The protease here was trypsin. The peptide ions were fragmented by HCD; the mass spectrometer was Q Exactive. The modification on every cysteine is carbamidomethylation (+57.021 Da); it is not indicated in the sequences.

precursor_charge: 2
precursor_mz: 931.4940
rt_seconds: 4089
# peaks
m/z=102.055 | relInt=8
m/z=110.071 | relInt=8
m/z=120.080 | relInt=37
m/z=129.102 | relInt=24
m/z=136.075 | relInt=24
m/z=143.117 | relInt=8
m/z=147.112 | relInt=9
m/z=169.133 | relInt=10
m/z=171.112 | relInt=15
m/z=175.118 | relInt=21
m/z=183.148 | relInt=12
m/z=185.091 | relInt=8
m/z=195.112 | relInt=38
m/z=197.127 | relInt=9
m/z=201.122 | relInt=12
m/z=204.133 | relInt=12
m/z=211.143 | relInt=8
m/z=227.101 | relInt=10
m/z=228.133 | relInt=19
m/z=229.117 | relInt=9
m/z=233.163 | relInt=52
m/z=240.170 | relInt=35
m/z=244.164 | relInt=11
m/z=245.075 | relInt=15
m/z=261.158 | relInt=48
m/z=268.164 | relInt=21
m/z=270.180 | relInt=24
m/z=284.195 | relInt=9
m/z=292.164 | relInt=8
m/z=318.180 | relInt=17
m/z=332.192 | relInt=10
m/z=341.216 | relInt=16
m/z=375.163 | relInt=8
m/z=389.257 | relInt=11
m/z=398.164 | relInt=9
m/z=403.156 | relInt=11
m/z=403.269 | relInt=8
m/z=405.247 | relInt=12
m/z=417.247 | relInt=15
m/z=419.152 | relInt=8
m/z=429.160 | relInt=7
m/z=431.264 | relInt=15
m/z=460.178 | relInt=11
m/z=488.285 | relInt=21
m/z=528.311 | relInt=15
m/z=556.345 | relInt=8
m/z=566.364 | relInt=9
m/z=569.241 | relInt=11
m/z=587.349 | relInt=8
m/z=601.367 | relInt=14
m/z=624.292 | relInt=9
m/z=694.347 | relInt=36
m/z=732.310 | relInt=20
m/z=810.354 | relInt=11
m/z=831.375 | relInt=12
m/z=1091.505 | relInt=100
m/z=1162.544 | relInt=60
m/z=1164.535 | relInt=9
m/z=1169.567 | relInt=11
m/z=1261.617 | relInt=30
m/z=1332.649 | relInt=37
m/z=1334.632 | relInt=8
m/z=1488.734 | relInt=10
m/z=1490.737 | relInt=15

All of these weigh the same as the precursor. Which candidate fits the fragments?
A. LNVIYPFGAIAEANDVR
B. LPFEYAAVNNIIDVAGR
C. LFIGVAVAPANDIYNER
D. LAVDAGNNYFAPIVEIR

LFIGVAVAPANDIYNER, labeled C.

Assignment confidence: very high, 99%
What each peak is:
ion	m/z
imm. E	102.055
imm. F	120.080
imm. Y	136.075
int IG-CO	143.117
int IG	171.112
y1	175.118
int DI-CO	201.122
int GVA	228.133
int DI	229.117
a2	233.163
b2	261.158
int VAP	268.164
int IGV	270.180
int FIG	318.180
int IGVA	341.216
int PAND	398.164
a4	403.269
int FIGV	417.247
b4	431.264
b6	601.367
y5	694.347
y9	1091.505
y10	1162.544
y11	1261.617
y12	1332.649
y14	1488.734